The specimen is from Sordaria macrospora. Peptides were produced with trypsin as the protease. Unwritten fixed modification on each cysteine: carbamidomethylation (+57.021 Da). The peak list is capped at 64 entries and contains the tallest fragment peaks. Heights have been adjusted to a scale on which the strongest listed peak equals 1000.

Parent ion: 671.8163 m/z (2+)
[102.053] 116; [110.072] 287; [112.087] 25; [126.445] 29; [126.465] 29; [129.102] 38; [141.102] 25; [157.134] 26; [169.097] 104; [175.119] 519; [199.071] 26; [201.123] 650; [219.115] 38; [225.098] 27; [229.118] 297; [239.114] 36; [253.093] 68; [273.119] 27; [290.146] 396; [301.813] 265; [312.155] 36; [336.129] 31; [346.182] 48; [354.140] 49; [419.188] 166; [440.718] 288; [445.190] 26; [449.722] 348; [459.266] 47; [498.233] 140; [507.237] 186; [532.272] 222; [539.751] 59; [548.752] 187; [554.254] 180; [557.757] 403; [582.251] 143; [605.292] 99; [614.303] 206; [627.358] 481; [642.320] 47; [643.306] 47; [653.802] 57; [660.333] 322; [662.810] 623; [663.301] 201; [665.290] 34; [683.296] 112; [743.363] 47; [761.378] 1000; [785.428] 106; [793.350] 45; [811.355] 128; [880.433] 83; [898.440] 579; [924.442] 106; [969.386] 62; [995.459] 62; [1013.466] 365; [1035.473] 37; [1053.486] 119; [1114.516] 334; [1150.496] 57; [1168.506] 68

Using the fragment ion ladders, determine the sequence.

The precursor m/z of 671.8163 at charge 2+ translates to a neutral mass of 1341.618 Da.

Reading the y ions from the C-terminus, with water plus a proton (19.018) as the start:
y1 175.119: +156.101 = R
y2 290.146: +115.027 = D
y3 419.188: +129.042 = E
y4 532.272: +113.084 = L/I
y5 660.333: +128.061 = Q
y6 761.378: +101.045 = T
y7 898.440: +137.062 = H
y8 1013.466: +115.026 = D
y9 1114.516: +101.050 = T
Gap between the last y ion and the whole peptide (MH+): 228.11 = a gap that could be D + L/I, or E + V, or M + P

b ladder (N-terminus first), start = proton (1.007):
b2 229.118: +228.111 = a gap that could be D + L/I, or E + V, or M + P
b4 445.190: +216.072 = a gap that could be D + T, or E + S
b5 582.251: +137.061 = H
b6 683.296: +101.045 = T
b7 811.355: +128.059 = Q
b8 924.442: +113.087 = L/I
b9 1053.486: +129.044 = E
b10 1168.506: +115.020 = D
What remains between the final b ion and the whole peptide (MH+, less water)? 156.11 = R

So far the sequence reads <gap 228.111>TDHTQLEDR, with masses in place of the unread parts. L = Leu or Ile.

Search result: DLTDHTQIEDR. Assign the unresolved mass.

228.111: DL, 228.111 by calculation
The whole peptide comes to 1341.616 Da, against 1341.618 measured.

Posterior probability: 99%
Peaks accounted for: {"110.072": "H immonium", "112.087": "R-NH3 immonium", "175.119": "y1", "201.123": "a2", "225.098": "DH-CO internal", "229.118": "b2", "239.114": "HT internal", "253.093": "DH internal", "273.119": "y2-NH3", "290.146": "y2", "312.155": "b3-H2O", "336.129": "TDH-H2O internal", "354.140": "TDH internal", "419.188": "y3", "440.718": "y7-H2O 2+", "445.190": "b4", "449.722": "y7 2+", "498.233": "y8-H2O 2+", "507.237": "y8 2+", "532.272": "y4", "548.752": "y9-H2O 2+", "554.254": "a5", "557.757": "y9 2+", "582.251": "b5", "605.292": "y10-H2O 2+", "614.303": "y10 2+", "642.320": "y5-H2O", "643.306": "y5-NH3", "660.333": "y5", "662.810": "parent-H2O 2+", "663.301": "parent-NH3 2+", "665.290": "b6-H2O", "683.296": "b6", "743.363": "y6-H2O", "761.378": "y6", "793.350": "b7-H2O", "811.355": "b7", "880.433": "y7-H2O", "898.440": "y7", "924.442": "b8", "995.459": "y8-H2O", "1013.466": "y8", "1035.473": "b9-H2O", "1053.486": "b9", "1114.516": "y9", "1150.496": "b10-H2O", "1168.506": "b10"}
Likely interfering peptide: IAGGHSTDDDEESAPALGGGR (3+, m/z 671.30): y4 346.182, y5 459.266, y7 627.358, y9 785.428, b10 969.386